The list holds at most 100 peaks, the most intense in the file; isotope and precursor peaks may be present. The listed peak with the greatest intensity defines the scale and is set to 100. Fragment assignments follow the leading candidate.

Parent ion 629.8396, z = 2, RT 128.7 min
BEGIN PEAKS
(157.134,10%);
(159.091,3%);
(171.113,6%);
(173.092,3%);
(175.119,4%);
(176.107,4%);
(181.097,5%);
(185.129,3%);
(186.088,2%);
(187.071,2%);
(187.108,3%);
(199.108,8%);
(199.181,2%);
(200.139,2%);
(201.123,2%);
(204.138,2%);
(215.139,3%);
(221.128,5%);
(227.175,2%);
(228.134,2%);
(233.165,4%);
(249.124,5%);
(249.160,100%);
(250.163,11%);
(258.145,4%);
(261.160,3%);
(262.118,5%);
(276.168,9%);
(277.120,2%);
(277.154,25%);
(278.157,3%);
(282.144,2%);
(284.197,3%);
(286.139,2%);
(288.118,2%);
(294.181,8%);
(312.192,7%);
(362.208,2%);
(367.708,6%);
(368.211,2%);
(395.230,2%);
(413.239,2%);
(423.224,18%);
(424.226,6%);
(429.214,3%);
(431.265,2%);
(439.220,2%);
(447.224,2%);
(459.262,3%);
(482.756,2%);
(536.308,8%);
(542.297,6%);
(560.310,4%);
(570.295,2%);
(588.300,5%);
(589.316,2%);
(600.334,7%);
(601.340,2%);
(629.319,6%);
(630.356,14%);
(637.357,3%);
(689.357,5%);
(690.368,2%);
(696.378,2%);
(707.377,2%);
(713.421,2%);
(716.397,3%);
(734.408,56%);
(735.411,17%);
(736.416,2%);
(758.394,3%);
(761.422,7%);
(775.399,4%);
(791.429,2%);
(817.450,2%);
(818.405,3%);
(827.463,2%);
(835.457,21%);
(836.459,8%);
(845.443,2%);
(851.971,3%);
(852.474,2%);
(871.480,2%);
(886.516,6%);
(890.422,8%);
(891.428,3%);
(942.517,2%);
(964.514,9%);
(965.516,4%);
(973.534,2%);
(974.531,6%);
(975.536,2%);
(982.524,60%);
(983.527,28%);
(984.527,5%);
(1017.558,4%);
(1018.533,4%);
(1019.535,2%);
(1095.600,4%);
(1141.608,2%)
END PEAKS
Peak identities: 171.113: int TP-CO, 181.097: int TP-H2O, 199.108: int TP, 215.139: int TI, 221.128: int FT-CO, 233.165: int IF-CO, 249.124: int FT, 249.160: a2, 250.163: a2 iso1, 258.145: y2-H2O, 261.160: int IF, 277.120: int FE, 277.154: b2, 278.157: b2 iso1, 294.181: int PTI-H2O, 312.192: int PTI, 362.208: int IFT, 367.708: y6^2, 368.211: y6^2 iso1, 413.239: int TPTI, 423.224: y3, 424.226: y3 iso1, 447.224: int FTPT, 459.262: int IFTP, 482.756: y8-H2O^2, 536.308: y4, 588.300: int PTIFE, 637.357: y5, 716.397: y6-H2O, 734.408: y6, 735.411: y6 iso1, 736.416: y6 iso2, 817.450: y7-H2O, 835.457: y7, 836.459: y7 iso1, 964.514: y8-H2O, 965.516: y8-H2O iso1, 982.524: y8, 983.527: y8 iso1, 984.527: y8 iso2, 1095.600: y9
Shortlist: {"YIFTPTIFEK": "high, 99%"}
Molecular formula: C63H91N11O16 | Monoisotopic mass: 1257.6645 Da | Precursor mass error: +0.1 ppm | Intensity explained: 70% | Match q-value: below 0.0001 | From protein: UTP--glucose-1-phosphate uridylyltransferase (galF, O67602) | Position in protein: 207-216 | Species: Aquifex aeolicus | Neutral mass: 1257.665 Da | Residues whose order the peaks leave open: F8-K10

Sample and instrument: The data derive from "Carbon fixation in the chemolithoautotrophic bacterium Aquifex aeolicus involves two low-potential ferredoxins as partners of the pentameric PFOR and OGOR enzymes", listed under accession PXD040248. The biological source of the sample is Aquifex aeolicus. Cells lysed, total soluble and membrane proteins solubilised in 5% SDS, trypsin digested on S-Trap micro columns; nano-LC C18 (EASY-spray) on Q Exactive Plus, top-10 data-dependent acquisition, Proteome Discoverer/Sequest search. The sample: strain: VF5; material: cells; medium: SME mineral medium with thiosulfate under H2/CO2; time: late exponential phase; extract: total protein extract (5% SDS), S-Trap digestion. Digestion of the proteins employed trypsin. Fragmented using HCD.